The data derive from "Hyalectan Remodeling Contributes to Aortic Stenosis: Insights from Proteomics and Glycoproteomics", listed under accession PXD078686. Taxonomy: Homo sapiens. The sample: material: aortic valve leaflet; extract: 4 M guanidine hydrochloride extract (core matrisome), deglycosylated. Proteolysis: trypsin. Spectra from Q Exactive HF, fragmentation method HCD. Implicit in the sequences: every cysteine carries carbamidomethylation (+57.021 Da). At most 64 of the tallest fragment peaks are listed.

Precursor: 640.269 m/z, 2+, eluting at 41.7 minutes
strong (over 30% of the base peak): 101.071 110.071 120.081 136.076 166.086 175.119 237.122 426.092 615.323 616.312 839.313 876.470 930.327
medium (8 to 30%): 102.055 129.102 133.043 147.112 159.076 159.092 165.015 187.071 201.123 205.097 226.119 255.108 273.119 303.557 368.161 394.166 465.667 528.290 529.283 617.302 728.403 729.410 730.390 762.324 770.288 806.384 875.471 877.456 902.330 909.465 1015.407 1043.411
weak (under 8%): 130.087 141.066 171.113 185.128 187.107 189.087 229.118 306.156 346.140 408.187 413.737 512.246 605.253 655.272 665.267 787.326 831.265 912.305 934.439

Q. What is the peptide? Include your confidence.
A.
1) VSHSEDDCLAF (prob. 99%)

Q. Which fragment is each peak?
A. imm. F 120.081; b8 930.327; y1 166.086; y2 237.122; imm. H 110.071; b7 770.288; imm. C(cam) 133.043; a8 902.330; imm. E 102.055; b9 1043.411; b8(2+) 465.667; b2 187.107; b6 655.272; b3-H2O 306.156

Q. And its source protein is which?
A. Complement C3 (C3, P01024), residues 1451 to 1461.